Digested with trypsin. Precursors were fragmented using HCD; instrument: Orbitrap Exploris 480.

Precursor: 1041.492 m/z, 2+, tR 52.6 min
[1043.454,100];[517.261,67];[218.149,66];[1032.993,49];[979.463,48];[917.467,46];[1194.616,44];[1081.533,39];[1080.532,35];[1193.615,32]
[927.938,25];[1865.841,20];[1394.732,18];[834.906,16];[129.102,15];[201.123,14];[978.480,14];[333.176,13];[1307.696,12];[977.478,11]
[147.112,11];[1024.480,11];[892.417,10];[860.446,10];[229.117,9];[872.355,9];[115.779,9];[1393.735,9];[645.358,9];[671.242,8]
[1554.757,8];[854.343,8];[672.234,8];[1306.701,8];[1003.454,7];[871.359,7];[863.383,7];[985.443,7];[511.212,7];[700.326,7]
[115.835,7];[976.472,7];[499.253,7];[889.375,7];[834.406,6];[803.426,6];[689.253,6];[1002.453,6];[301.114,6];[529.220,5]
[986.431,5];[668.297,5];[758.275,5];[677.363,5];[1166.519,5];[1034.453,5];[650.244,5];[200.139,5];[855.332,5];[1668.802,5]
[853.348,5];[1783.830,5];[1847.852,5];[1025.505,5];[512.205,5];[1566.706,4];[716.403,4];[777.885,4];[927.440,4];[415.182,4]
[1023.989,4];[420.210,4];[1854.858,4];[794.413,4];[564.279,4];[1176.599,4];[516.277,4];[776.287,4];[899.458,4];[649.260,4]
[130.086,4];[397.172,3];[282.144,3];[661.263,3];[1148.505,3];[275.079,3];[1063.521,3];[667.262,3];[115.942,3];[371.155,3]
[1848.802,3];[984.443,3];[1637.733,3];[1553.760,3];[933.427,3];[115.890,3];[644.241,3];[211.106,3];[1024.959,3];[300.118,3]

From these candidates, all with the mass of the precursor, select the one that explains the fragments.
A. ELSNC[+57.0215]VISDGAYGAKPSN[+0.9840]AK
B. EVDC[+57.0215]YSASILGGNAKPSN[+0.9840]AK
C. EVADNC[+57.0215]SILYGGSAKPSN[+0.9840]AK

The answer is C. Matched b and y ions by option: 7 for A, 9 for B and 23 for C.

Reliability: 99%
Assigned peaks: 517.26 -> y5+ | 218.15 -> y2+ | 917.47 -> y10+ | 1194.62 -> y12+ isotope | 1081.53 -> y11+ isotope | 1080.53 -> y11+ | 1193.62 -> y12+ | 129.10 -> y1-H2O+ | 201.12 -> a2+ | 333.18 -> y3+ | 147.11 -> y1+ | 860.45 -> y9+ | 229.12 -> b2+ | 1393.74 -> y14+ | 645.36 -> y6+ | 671.24 -> b6-H2O+ | 672.23 -> b6-NH3+ | 1306.70 -> y13+ | 1003.45 -> b9+ isotope | 871.36 -> b8-H2O+ | 511.21 -> b5-H2O+ | 499.25 -> y5-H2O+ | 889.38 -> b8+ | 834.41 -> y16++ | 803.43 -> y8+ | 689.25 -> b6+ | 1002.45 -> b9+ | 301.11 -> int(ADN) | 529.22 -> b5+ | 758.28 -> b7-H2O+ | 200.14 -> y2-H2O+ | 512.21 -> b5-NH3+ | 927.44 -> y18++ | 415.18 -> b4+ | 420.21 -> y4+ | 1176.60 -> y12-NH3+ | 776.29 -> b7+ | 899.46 -> y10-H2O+ | 130.09 -> y1-NH3+ | 397.17 -> b4-H2O+ | 282.14 -> b3-H2O+ | 661.26 -> a6+ | 1148.51 -> b10-NH3+ | 275.08 -> int(NC[+57.0215]) | 371.16 -> int(PSN[+0.9840]A) | 984.44 -> b9-H2O+ | 1553.76 -> y15+ | 211.11 -> b2-H2O+ | 300.12 -> int(PSN[+0.9840])